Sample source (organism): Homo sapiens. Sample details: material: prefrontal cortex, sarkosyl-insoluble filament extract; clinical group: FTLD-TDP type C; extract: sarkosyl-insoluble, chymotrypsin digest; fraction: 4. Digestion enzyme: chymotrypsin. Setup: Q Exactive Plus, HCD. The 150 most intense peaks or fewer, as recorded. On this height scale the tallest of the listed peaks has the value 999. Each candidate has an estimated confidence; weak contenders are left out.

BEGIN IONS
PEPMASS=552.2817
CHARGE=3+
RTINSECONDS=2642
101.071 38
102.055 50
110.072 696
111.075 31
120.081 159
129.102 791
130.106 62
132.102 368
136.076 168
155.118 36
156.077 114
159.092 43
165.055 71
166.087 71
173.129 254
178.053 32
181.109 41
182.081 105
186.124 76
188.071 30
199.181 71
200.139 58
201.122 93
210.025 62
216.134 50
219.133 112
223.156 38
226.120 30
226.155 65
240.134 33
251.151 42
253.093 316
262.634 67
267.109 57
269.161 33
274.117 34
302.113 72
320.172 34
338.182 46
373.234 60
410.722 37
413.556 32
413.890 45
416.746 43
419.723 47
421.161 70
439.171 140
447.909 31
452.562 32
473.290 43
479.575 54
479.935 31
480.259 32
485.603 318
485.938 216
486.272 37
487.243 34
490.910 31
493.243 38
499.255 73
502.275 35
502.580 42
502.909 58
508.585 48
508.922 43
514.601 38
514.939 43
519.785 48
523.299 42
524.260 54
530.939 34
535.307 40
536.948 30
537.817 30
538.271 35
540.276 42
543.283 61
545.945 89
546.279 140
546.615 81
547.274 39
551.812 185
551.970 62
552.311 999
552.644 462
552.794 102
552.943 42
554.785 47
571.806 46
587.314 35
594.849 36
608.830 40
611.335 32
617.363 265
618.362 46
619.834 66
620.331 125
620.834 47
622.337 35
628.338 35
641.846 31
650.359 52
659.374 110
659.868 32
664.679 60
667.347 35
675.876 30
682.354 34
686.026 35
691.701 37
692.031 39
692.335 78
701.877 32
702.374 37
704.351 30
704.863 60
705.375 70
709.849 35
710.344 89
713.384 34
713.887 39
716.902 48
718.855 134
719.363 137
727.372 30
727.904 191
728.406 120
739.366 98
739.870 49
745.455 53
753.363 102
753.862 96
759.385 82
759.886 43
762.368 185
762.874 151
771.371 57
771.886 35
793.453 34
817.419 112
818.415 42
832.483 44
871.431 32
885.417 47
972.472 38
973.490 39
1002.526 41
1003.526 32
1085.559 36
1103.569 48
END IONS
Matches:
1) HDWITGKNRPSSGSL (99%)
Explained intensity: 29%
Cleavages seen: 9 of 14
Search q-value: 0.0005
Protein: Dihydropteridine reductase (QDPR, P09417)
Residues: 213-227
Protein's organism: Homo sapiens
Neutral mass: 1653.823 Da
Labelled peaks: {"110.072": "imm H", "132.102": "y1", "253.093": "b2", "762.368": "b14++", "762.874": "b14++ M+1", "439.171": "b3", "546.279": "prec-H2O+++", "719.363": "b13++ M+1", "718.855": "b13++", "219.133": "y2", "817.419": "y8", "753.363": "b14-H2O++", "753.862": "b14-H2O++ M+1", "201.122": "y2-H2O", "710.344": "b13-NH3++", "759.385": "y14++", "546.615": "prec-H2O+++ M+1", "421.161": "b3-H2O", "543.283": "y11-H2O++", "1103.569": "y11", "554.785": "b9++", "759.886": "y14++ M+1", "159.092": "imm W", "818.415": "y8 M+1", "1002.526": "y10", "608.830": "y12++", "547.274": "y6", "702.374": "y13++ M+1", "1085.559": "y11-H2O", "709.849": "b13-H2O++", "1003.526": "y10 M+1", "701.877": "y13++", "111.075": "imm H M+1"}